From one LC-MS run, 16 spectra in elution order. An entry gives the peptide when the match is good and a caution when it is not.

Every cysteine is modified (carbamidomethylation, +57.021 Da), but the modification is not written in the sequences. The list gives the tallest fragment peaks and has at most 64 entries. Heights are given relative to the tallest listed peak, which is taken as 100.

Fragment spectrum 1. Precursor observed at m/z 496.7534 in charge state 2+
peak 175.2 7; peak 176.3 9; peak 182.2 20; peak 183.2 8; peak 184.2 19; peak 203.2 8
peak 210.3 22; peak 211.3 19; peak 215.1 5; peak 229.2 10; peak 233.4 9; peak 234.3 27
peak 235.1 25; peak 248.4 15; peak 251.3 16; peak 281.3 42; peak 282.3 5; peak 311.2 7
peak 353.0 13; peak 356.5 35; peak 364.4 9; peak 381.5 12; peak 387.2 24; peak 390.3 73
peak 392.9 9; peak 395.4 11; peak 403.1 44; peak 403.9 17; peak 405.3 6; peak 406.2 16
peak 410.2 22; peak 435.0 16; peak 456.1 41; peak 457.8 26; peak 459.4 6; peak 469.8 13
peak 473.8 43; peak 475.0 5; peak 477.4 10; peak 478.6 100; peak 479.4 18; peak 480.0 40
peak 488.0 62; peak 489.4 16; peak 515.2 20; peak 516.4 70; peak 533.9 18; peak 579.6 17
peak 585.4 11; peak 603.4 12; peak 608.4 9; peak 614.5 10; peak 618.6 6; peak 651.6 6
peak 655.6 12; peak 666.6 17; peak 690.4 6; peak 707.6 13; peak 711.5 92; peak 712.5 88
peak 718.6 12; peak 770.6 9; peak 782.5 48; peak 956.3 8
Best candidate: (-17.03)-QVAPHSSAGR - good
Modifications: cyclisation to pyroglutamate on the N-terminus
Intensity explained: 33%
Labelled peaks: 175.2 = y1 | 211.3 = b2 | 215.1 = y2-NH3 | 282.3 = b3 | 356.5 = y7^2 | 381.5 = b8^2 | 390.3 = y4 | 459.4 = y5-H2O | 477.4 = y5 | 488.0 = prec-H2O^2 | 516.4 = b5 | 585.4 = b6-H2O | 603.4 = b6 | 614.5 = y6 | 690.4 = b7 | 711.5 = y7 | 782.5 = y8

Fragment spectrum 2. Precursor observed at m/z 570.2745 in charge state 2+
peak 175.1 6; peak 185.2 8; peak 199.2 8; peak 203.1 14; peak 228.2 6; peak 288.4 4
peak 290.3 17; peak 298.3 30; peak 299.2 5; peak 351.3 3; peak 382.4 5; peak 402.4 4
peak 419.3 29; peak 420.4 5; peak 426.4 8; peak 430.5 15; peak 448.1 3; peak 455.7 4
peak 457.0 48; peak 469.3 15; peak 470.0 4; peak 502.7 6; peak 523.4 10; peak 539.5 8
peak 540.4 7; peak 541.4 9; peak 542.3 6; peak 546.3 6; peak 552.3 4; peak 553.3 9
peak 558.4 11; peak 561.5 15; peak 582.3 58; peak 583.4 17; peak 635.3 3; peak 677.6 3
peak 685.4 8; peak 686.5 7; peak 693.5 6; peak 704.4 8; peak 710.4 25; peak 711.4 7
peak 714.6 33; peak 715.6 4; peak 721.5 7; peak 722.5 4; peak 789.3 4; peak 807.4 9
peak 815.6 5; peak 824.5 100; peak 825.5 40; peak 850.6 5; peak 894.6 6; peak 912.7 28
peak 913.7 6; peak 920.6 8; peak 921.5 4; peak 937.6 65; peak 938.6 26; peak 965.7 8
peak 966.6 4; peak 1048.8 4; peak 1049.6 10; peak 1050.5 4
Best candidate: TTINQYEDR - firm
Modifications: none
Intensity explained: 64%
Labelled peaks: 185.2 = b2-H2O | 203.1 = b2 | 288.4 = a3 | 290.3 = y2 | 298.3 = b3-H2O | 419.3 = y3 | 420.4 = y3+i | 430.5 = b4 | 469.3 = y7^2 | 541.4 = b5-NH3 | 558.4 = b5 | 561.5 = prec-H2O^2 | 582.3 = y4 | 583.4 = y4+i | 704.4 = b6-NH3 | 710.4 = y5 | 711.4 = y5+i | 721.5 = b6 | 722.5 = b6+i | 807.4 = y6-NH3 | 824.5 = y6 | 825.5 = y6+i | 850.6 = b7 | 920.6 = y7-NH3 | 921.5 = y7-NH3+i | 937.6 = y7 | 938.6 = y7+i

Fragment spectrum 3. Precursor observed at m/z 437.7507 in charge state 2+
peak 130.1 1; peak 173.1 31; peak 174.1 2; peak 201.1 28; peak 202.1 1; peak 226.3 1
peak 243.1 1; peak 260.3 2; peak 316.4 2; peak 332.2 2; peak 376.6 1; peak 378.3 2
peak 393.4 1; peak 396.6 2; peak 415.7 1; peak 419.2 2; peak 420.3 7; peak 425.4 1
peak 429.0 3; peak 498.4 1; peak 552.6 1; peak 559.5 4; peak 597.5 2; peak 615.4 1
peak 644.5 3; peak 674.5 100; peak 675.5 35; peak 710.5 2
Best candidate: TVDEAVIK - good
Modifications: none
Intensity explained: 86%
Labelled peaks: 173.1 = a2 | 201.1 = b2 | 260.3 = y2 | 378.3 = y7-H2O^2 | 429.0 = prec-H2O^2 | 559.5 = y5 | 615.4 = b6 | 674.5 = y6 | 675.5 = y6+i | 710.5 = b7-H2O

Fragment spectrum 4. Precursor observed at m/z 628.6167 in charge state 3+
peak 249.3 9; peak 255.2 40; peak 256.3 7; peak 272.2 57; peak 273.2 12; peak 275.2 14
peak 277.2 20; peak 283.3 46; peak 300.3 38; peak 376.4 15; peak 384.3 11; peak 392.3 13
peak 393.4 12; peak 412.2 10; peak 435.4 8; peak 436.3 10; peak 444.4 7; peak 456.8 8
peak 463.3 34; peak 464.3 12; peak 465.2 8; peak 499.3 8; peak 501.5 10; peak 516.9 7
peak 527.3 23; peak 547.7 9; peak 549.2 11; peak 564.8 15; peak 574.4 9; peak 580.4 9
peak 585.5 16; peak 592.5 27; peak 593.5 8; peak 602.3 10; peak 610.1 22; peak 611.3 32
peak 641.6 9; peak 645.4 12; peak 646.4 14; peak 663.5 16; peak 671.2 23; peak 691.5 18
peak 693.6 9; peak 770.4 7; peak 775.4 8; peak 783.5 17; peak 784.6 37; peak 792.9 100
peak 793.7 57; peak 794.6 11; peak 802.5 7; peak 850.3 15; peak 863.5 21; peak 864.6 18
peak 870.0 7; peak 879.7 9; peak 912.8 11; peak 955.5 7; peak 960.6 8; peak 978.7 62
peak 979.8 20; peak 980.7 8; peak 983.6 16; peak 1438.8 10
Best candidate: WLEDNQDAESEEYKK - good
Modifications: none
Intensity explained: 25%
Labelled peaks: 272.2 = a2 | 275.2 = y2 | 300.3 = b2 | 392.3 = y6^2 | 456.8 = y7^2 | 671.2 = y11^2 | 783.5 = y6 | 792.9 = y13^2 | 955.5 = b8-NH3 | 983.6 = y8

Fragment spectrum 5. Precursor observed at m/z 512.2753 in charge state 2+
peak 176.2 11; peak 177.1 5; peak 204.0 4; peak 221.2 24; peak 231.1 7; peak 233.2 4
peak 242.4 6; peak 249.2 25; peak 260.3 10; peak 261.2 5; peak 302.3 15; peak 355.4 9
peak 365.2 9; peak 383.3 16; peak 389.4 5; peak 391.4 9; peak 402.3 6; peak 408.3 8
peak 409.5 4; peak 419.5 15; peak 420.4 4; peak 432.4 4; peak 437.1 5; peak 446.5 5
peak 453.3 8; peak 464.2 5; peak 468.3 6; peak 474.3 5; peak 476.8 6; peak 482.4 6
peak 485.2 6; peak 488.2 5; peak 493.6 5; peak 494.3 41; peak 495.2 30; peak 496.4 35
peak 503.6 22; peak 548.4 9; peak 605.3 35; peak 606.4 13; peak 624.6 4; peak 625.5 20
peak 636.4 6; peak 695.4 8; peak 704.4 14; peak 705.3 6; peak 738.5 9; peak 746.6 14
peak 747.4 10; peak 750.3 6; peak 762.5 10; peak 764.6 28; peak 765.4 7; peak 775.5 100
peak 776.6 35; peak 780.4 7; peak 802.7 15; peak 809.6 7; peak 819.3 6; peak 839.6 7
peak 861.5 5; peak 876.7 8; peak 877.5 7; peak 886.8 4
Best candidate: FTAVETDIK - firm
Modifications: none
Intensity explained: 46%
Labelled peaks: 221.2 = a2 | 231.1 = b2-H2O | 249.2 = b2 | 260.3 = y2 | 302.3 = b3-H2O | 503.6 = prec-H2O^2 | 548.4 = b5 | 605.3 = y5 | 606.4 = y5+i | 704.4 = y6 | 705.3 = y6+i | 764.6 = b7 | 765.4 = b7+i | 775.5 = y7 | 776.6 = y7+i | 876.7 = y8 | 877.5 = b8

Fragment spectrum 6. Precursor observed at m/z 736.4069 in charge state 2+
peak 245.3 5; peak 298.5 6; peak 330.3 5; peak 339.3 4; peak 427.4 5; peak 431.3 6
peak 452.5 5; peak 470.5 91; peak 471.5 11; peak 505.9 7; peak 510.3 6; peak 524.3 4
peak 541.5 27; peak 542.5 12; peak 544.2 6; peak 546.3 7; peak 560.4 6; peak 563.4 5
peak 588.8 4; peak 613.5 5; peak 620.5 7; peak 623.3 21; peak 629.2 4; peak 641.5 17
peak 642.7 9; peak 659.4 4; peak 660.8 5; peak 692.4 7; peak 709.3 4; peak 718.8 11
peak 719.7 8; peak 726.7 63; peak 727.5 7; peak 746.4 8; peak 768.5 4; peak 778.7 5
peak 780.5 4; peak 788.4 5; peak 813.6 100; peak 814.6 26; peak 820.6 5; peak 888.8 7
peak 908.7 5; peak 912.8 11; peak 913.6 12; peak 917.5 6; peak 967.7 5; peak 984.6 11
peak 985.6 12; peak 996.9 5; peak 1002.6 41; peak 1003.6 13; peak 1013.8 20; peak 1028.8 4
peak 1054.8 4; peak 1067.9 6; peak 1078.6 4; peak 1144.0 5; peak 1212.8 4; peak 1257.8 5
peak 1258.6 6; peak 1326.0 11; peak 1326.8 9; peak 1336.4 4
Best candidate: TIDETVSGQAPILK - firm
Modifications: none
Intensity explained: 70%
Labelled peaks: 330.3 = b3 | 431.3 = a4 | 452.5 = y4-H2O | 470.5 = y4 | 471.5 = y4+i | 541.5 = y5 | 560.4 = b5 | 641.5 = b6-H2O | 642.7 = b6-H2O+i | 659.4 = b6 | 726.7 = y7 | 746.4 = b7 | 813.6 = y8 | 814.6 = y8+i | 912.8 = y9 | 913.6 = b9-H2O | 984.6 = b10-H2O | 985.6 = b10-NH3 | 1002.6 = b10 | 1003.6 = b10+i | 1013.8 = y10 | 1212.8 = b12 | 1257.8 = y12 | 1326.0 = b13 | 1326.8 = b13+i

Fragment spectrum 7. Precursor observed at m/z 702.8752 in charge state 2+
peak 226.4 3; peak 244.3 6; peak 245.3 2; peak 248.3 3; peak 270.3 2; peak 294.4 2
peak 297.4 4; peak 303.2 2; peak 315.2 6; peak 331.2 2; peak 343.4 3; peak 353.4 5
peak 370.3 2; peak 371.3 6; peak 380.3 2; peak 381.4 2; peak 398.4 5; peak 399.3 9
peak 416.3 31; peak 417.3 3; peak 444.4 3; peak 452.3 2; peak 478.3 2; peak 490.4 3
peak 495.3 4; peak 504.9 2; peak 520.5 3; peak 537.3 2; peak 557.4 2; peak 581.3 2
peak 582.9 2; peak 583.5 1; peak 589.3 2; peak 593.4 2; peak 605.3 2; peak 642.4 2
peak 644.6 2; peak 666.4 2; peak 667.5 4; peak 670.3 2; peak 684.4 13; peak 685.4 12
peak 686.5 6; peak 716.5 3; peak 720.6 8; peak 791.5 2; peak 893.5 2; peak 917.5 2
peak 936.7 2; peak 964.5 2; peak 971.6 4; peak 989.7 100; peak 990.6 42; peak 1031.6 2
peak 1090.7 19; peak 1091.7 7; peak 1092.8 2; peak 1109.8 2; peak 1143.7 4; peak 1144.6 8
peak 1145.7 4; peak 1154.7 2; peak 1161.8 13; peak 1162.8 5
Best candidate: SNLTPTATEFVPK - firm
Modifications: none
Intensity explained: 72%
Labelled peaks: 226.4 = y2-H2O | 244.3 = y2 | 297.4 = b3-H2O | 315.2 = b3 | 343.4 = y3 | 398.4 = b4-H2O | 399.3 = b4-NH3 | 416.3 = b4 | 417.3 = b4+i | 490.4 = y4 | 667.5 = b7-H2O | 720.6 = y6 | 791.5 = y7 | 971.6 = y9-H2O | 989.7 = y9 | 990.6 = y9+i | 1090.7 = y10 | 1091.7 = y10+i | 1143.7 = b11-H2O | 1144.6 = b11-NH3 | 1145.7 = b11-NH3+i | 1161.8 = b11 | 1162.8 = b11+i

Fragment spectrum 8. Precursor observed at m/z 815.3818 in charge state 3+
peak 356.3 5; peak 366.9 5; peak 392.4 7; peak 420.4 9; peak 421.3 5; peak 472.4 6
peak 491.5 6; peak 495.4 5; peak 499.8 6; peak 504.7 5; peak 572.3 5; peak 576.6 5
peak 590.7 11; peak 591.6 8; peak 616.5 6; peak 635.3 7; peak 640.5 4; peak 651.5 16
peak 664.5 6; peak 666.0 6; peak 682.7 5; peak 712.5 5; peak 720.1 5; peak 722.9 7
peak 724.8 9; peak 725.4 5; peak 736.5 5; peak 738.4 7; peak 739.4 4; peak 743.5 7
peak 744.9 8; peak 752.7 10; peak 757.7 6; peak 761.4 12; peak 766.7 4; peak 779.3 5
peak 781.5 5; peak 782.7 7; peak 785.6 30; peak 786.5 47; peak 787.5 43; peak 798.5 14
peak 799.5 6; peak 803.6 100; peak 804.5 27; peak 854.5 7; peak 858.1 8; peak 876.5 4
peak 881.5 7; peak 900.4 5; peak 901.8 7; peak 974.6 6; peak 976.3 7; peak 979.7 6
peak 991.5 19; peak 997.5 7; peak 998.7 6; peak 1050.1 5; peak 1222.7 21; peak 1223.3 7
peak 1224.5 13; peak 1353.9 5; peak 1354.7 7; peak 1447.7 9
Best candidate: LYQGQGGVPPPGAPEDDDFKDEL - good
Modifications: none
Intensity explained: 42%
Labelled peaks: 576.6 = b12^2 | 590.7 = b5 | 651.5 = y5 | 766.7 = y6 | 782.7 = b16^2 | 785.6 = b8-H2O | 786.5 = b8-NH3 | 803.6 = b8 | 804.5 = b8+i | 881.5 = y7 | 1222.7 = y10 or b13 | 1447.7 = y13

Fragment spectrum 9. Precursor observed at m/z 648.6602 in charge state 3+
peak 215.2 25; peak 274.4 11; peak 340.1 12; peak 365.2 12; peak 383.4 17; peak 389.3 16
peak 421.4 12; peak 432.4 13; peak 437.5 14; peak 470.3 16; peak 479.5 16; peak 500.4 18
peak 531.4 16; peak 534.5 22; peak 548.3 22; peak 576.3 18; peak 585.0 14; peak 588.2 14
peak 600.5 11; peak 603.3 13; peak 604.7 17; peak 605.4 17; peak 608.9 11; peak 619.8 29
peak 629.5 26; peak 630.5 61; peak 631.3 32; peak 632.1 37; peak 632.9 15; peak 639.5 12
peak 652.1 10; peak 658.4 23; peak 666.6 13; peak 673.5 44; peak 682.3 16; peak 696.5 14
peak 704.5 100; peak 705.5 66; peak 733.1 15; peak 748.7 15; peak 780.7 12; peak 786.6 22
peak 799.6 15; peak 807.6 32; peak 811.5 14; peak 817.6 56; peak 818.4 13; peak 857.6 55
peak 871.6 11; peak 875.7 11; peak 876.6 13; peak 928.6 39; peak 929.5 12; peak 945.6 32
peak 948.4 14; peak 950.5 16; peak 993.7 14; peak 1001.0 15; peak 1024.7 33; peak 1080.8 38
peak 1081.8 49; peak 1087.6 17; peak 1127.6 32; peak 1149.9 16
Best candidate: LQSEAEQAAAQLEDAELK - good
Modifications: none
Intensity explained: 33%
Labelled peaks: 389.3 = y3 | 630.5 = a6 | 658.4 = b6 | 704.5 = y6 | 786.6 = b7 | 799.6 = y15-H2O^2 or y7-H2O | 817.6 = y7 | 857.6 = b8 | 928.6 = b9 | 929.5 = b9+i | 945.6 = y8 | 1087.6 = y10 | 1127.6 = b11

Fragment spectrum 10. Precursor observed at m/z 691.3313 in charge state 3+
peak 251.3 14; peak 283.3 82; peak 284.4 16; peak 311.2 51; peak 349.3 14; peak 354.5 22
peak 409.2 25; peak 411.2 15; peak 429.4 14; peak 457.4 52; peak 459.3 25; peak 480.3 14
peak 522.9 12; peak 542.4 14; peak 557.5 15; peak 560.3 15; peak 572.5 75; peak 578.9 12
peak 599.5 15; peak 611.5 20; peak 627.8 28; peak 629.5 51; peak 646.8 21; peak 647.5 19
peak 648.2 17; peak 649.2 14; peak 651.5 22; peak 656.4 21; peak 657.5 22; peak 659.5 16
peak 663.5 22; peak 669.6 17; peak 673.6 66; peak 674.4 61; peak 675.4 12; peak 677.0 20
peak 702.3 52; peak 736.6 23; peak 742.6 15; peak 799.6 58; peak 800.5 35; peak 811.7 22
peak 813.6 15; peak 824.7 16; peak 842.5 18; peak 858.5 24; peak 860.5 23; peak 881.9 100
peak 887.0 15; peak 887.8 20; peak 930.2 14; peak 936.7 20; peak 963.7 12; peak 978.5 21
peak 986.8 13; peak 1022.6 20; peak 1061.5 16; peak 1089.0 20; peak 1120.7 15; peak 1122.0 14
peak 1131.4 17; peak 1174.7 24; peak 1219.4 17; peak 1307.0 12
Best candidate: FYNNYSSFIHGGLDAPNR - good
Modifications: none
Intensity explained: 36%
Labelled peaks: 283.3 = a2 | 311.2 = b2 | 457.4 = y4 | 572.5 = y5 | 702.3 = b5 | 742.6 = y7 or b13-NH3^2 | 799.6 = y8 | 800.5 = y8+i | 824.7 = y15^2 | 858.5 = b7-H2O | 881.9 = y16^2 | 936.7 = y9

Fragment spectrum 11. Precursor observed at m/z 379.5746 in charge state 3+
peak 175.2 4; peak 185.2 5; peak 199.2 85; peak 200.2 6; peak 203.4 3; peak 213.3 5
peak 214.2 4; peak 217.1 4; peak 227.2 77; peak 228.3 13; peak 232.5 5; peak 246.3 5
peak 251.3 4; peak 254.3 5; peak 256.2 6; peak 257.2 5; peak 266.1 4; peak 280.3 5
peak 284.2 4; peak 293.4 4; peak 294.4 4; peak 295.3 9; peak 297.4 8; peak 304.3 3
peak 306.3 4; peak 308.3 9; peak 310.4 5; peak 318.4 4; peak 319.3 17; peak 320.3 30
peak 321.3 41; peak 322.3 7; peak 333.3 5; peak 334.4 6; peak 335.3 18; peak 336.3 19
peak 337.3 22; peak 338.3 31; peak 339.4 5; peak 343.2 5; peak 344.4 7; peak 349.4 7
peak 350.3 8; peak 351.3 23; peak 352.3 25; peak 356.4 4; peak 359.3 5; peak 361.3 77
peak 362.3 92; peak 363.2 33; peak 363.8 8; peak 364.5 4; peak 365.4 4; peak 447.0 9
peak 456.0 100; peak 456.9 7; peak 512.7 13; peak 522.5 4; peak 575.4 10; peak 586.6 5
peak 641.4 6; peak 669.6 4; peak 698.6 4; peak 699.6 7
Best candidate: LLLVTEIAHK - good
Modifications: none
Intensity explained: 34%
Labelled peaks: 199.2 = a2 | 227.2 = b2 | 284.2 = y2 | 335.3 = b6^2 | 337.3 = y3-H2O | 447.0 = y8-H2O^2 | 456.0 = y8^2 | 512.7 = y9^2

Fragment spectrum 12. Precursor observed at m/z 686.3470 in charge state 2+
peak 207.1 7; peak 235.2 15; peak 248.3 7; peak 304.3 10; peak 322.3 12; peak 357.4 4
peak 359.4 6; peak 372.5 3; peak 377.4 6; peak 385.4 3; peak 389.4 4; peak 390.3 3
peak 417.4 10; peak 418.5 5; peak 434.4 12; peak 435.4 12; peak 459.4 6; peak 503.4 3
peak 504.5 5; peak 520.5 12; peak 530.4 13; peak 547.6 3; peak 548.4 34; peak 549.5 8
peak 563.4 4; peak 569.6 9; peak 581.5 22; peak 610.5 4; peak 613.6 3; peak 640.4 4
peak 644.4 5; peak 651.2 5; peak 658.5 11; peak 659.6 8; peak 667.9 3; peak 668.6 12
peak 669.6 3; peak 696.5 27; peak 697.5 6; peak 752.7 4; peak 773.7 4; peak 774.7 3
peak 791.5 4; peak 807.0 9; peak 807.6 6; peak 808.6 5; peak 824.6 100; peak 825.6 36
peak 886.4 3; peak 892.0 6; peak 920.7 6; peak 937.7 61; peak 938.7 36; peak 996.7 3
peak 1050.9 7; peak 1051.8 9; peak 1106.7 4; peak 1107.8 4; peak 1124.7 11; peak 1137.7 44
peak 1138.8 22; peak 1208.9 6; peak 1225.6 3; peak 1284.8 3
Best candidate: YASLIQDFGETK - firm
Modifications: none
Intensity explained: 77%
Labelled peaks: 235.2 = b2 | 248.3 = y2 | 304.3 = b3-H2O | 322.3 = b3 | 359.4 = y3-H2O | 377.4 = y3 | 417.4 = b4-H2O or y4-NH3 | 434.4 = y4 | 435.4 = b4 | 520.5 = a5 | 530.4 = b5-H2O | 548.4 = b5 | 549.5 = b5+i | 563.4 = y5-H2O | 569.6 = y10^2 | 581.5 = y5 | 658.5 = b6-H2O | 696.5 = y6 | 697.5 = y6+i | 773.7 = b7-H2O | 791.5 = b7 | 824.6 = y7 | 825.6 = y7+i | 937.7 = y8 | 938.7 = y8+i | 1106.7 = b10-H2O | 1124.7 = b10 | 1137.7 = y10 | 1138.8 = y10+i | 1208.9 = y11

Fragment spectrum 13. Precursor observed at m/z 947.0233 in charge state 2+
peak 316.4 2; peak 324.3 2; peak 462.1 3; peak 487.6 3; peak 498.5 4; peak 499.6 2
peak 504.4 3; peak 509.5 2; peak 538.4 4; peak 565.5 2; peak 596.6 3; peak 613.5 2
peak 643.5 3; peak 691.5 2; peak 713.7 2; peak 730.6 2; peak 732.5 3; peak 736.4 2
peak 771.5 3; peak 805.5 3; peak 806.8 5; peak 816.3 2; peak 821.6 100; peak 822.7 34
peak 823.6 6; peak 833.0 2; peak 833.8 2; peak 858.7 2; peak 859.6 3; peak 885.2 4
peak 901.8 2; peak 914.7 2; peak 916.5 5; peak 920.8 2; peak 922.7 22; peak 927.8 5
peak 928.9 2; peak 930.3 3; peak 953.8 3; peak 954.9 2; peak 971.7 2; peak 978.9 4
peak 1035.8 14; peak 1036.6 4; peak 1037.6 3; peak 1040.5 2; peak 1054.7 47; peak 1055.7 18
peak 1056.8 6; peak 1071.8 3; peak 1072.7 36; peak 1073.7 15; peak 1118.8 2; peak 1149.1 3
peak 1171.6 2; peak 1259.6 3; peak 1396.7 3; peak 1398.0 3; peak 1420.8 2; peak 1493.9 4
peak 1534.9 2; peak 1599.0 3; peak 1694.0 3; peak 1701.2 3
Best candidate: TVEATNEILTPPEPLIR - good
Modifications: none
Intensity explained: 67%
Labelled peaks: 462.1 = y8^2 | 498.5 = y4 | 821.6 = y7 | 822.7 = y7+i | 922.7 = y8 | 971.7 = b9 | 1035.8 = y9 | 1036.6 = y9+i | 1054.7 = b10-H2O | 1055.7 = b10-H2O+i | 1072.7 = b10 | 1073.7 = b10+i

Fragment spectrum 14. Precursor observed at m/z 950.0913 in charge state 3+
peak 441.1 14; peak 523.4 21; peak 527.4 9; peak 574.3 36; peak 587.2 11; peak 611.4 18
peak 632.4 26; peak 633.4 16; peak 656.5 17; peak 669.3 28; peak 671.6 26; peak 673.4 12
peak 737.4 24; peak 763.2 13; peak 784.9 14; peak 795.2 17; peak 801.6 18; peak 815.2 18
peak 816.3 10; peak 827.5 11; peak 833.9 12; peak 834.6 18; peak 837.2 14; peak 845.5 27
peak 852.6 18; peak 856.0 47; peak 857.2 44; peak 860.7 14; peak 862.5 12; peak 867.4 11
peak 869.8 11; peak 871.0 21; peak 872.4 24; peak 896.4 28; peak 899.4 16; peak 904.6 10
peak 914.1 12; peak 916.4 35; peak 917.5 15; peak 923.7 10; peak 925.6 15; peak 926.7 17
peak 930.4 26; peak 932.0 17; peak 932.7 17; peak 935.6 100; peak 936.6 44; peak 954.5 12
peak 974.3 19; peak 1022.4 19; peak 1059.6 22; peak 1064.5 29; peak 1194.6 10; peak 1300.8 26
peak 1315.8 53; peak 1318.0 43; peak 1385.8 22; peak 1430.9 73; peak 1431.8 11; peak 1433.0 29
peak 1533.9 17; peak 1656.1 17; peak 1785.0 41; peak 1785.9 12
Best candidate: VWGCDIIVDWADPQEEPDEQTMSK - good
Modifications: only the fixed ones
Intensity explained: 32%
Labelled peaks: 896.4 = y15^2 | 925.6 = b8-H2O | 935.6 = y8 | 936.6 = y8+i | 1059.6 = y18^2 | 1064.5 = y9 | 1315.8 = b11 | 1430.9 = b12 | 1431.8 = b12+i | 1533.9 = y13 | 1656.1 = b14 | 1785.0 = b15 | 1785.9 = b15+i

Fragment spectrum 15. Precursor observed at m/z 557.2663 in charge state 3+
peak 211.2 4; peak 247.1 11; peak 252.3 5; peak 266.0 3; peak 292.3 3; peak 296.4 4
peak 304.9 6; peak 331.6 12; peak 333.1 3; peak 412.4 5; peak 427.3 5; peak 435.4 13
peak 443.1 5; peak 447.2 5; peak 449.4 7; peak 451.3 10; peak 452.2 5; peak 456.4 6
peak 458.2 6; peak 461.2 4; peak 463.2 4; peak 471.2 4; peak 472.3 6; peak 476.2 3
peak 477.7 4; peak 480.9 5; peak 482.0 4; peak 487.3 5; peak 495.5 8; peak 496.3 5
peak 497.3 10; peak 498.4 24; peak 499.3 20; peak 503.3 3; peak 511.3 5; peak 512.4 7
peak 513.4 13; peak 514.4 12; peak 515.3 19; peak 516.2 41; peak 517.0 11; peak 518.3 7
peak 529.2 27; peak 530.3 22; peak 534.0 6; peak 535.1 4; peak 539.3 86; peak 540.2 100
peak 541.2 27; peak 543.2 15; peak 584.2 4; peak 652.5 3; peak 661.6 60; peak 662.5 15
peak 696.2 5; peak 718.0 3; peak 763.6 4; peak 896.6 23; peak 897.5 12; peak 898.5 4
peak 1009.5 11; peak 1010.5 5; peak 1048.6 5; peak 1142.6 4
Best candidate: DMYEDELIPLFER - fair
Labelled peaks: 247.1 = b2 | 331.6 = y5^2 | 435.4 = y7-H2O^2 | 451.3 = y3 | 539.3 = b4 | 661.6 = y5 | 662.5 = y5+i | 896.6 = b7 | 897.5 = b7+i | 1009.5 = b8 | 1010.5 = b8+i

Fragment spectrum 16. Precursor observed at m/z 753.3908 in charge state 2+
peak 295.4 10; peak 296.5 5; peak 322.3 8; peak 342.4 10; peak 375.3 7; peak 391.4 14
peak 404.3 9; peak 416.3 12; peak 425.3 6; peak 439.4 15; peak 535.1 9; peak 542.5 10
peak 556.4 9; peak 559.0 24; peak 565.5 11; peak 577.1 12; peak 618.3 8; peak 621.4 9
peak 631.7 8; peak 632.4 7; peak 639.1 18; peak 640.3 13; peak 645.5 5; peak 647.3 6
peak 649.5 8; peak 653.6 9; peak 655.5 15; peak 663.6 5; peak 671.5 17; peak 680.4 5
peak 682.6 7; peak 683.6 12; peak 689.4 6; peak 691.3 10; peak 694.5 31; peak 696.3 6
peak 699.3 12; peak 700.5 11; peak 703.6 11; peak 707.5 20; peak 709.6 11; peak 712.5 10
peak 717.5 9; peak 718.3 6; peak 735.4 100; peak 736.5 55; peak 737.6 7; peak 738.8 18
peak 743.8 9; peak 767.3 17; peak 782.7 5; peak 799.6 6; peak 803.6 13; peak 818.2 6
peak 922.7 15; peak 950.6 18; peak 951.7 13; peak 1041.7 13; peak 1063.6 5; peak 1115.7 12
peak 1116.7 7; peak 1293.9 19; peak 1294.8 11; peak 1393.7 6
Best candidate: IVDDLFDLALEDK - good
Modifications: none
Intensity explained: 20%
Labelled peaks: 391.4 = y3 | 425.3 = b4-H2O | 556.4 = b5 | 647.3 = y11^2 | 671.5 = y6-NH3 | 703.6 = b6 | 803.6 = y7 | 950.6 = y8 | 951.7 = y8+i | 1063.6 = y9 | 1115.7 = b10 | 1116.7 = b10+i | 1293.9 = y11 | 1294.8 = y11+i

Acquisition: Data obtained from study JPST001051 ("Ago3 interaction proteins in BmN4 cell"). Sample source (organism): Bombyx mori. The study looks for proteins that co-immunoprecipitate with the PIWI protein Ago3 in silkworm BmN4 cells, to find a Vasa-like helicase acting in piRNA ping-pong amplification. Lysates prepared with or without 1 mM EDTA were immunoprecipitated with anti-Ago3 antibody and the bound proteins were identified by mass spectrometry. Sample details: strain: BmN4; material: cell lysate; extract: anti-Ago3 immunoprecipitate. The protein sample was treated with trypsin for digestion. Instrument = LTQ Orbitrap Velos; fragmentation = CID. Expect fragment mass errors of up to 0.5 m/z.